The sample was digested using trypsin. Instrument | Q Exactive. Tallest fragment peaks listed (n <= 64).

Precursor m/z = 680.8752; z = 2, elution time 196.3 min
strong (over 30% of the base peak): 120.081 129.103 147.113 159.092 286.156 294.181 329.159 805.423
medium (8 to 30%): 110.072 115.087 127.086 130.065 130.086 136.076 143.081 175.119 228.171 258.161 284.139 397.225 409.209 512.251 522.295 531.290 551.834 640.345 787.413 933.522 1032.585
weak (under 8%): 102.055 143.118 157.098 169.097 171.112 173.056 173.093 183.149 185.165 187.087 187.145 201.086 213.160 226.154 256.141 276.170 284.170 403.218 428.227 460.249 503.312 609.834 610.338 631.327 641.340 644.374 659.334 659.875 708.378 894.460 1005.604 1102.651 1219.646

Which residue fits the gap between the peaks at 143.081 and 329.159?
The residue matching the gap of 186.078 is tryptophan (W), residue mass 186.079.

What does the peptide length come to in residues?
10 amino acid residues.

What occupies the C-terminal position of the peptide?
Lysine (K)

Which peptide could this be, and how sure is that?
[+43.0058]-VWVKPWLDFK
Chance of being right: 0.90
Runners-up: none

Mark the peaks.
y1+ 147.113
y2+ 294.181
y3+ 409.209
y4+ 522.295
y5+ 708.378
y6+ 805.423
y6++ 403.218
y7+ 933.522
y8+ 1032.585
y9++ 609.834
b1+ 143.081
b2+ 329.159
b3+ 428.227
y1-H2O+ 129.103
y1-NH3+ 130.086
y2-H2O+ 276.170
y6-H2O+ 787.413
a1+ 115.087
internal-KP 226.154
internal-VK 228.171
internal-WV-CO 258.161
internal-PW 284.139
internal-WV 286.156
internal-PWL 397.225
internal-PWLD 512.251
F immonium 120.081
W immonium 159.092
y9++ iso1 610.338

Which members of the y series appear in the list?
y1, y2, y3, y4, y5, y6, y7, y8 and y9.

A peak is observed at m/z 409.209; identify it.
Ion y3+ is the peak at m/z 409.209: the last 3 residues (DFK), charge 1+.

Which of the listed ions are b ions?
b1, b2 and b3.

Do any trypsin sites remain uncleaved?
Count: 0.